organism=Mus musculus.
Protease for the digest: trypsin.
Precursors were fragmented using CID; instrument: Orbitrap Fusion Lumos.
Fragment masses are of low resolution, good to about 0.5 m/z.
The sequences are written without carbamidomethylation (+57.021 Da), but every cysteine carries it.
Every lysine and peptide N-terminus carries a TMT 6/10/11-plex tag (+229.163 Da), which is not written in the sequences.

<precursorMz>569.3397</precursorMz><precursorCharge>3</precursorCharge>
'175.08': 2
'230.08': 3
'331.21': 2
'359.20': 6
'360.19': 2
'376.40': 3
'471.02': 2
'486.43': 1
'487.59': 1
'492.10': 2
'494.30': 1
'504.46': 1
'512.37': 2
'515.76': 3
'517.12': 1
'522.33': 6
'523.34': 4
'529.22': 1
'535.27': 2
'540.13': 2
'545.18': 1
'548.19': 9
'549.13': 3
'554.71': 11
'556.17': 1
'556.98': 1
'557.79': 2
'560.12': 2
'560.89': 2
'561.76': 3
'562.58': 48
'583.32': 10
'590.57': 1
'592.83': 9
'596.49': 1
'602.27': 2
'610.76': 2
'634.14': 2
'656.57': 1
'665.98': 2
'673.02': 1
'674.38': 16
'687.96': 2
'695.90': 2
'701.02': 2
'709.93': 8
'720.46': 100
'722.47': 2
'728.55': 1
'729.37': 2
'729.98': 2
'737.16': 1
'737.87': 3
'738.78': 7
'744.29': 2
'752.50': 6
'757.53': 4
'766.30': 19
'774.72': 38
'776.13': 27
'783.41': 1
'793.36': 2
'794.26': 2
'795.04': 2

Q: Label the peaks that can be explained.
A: 583.32 y5, 592.83 y8++, 674.38 y9++, 359.20 b1, 522.33 b2, 766.30 b4, 562.58 b5++, 709.93 b8++, 701.02 b8-H2O++, 757.53 b9-H2O++, 360.19 b1 isotope

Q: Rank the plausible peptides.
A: EYPFKPPTLR - 99%